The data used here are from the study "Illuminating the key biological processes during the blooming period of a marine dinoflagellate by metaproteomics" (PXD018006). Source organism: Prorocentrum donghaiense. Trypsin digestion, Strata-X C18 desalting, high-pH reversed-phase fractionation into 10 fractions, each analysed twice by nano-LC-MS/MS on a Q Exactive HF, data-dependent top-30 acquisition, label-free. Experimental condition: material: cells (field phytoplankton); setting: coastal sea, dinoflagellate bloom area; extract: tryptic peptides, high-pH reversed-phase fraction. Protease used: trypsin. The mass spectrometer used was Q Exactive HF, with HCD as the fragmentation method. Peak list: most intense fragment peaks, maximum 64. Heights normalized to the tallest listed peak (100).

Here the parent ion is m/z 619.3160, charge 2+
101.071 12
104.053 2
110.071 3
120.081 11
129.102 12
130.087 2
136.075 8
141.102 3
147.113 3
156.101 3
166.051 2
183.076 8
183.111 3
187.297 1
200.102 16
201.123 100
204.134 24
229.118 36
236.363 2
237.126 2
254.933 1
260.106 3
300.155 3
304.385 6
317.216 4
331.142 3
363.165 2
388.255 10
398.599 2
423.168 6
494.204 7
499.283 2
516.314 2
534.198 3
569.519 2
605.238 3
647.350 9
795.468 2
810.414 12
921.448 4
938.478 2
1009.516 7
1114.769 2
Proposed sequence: DIAQYMQALGK
Confidence: 0.99
Share of listed intensity explained: 84%
Bonds covered: 9 of 10
Protein: PCI domain-containing protein (PCOR1329_LOCUS69454, A0ABN9WPV5)
Observed mass: 1236.617 Da
Annotation: 147.113: y1, 204.134: y2, 317.216: y3, 388.255: y4, 516.314: y5, 647.350: y6, 810.414: y7, 938.478: y8, 1009.516: y9, 229.118: b2, 300.155: b3, 129.102: y1-H2O, 130.087: y1-NH3, 499.283: y5-NH3, 921.448: y8-NH3, 201.123: a2, 200.102: int AQ, 260.106: int MQ, 331.142: int MQA, 363.165: int AQY, 423.168: int QYM, 494.204: int AQYM, 101.071: immonium Q, 104.053: immonium M, 136.075: immonium Y